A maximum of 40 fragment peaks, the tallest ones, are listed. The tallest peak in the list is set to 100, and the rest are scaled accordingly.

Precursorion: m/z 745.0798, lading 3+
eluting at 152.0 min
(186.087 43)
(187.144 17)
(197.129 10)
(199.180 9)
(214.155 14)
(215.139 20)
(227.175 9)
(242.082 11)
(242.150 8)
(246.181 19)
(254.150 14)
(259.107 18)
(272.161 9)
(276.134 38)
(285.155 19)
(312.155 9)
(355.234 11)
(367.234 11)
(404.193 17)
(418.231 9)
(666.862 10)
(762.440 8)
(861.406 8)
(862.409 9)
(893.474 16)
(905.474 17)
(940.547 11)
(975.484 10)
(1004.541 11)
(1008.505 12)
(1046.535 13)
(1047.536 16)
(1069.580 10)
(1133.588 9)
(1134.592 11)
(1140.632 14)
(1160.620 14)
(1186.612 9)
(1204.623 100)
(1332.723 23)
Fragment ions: 187.144 [internal LT-CO] | 197.129 [internal PV] | 199.180 [internal LL-CO] | 214.155 [internal QL-CO] | 215.139 [internal LT] | 227.175 [internal LL] | 242.150 [internal QL] | 246.181 [y2] | 254.150 [internal LAS-H2O] | 259.107 [b2-NH3] | 272.161 [internal LAS] | 276.134 [b2] | 312.155 [internal PVD] | 355.234 [internal QLL] | 404.193 [b3] | 666.862 [y12++] | 762.440 [y7] | 893.474 [y8] | 1008.505 [y9] | 1186.612 [y11-H2O] | 1204.623 [y11] | 1332.723 [y12]
Potential peptides:
#1 FQQLLASIKPVDMNLTSTVK - 90%
Modified residues: none
Theoretical neutral mass: 2232.2188 Da
Error: -0.5 ppm
Matched intensity: 62%
From protein: Nicotinate-nucleotide--dimethylbenzimidazole phosphoribosyltransferase (cobT, Q8KDU8)
Position in protein: 5-24
Measured neutral mass: 2232.218 Da

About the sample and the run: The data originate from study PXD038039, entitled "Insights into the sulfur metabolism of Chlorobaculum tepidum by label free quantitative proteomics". The material is from Chlorobaculum tepidum TLS. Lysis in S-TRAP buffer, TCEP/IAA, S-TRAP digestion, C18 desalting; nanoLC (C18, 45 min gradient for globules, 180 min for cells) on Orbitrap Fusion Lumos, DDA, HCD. The peptides come from proteins digested with trypsin. These are HCD spectra.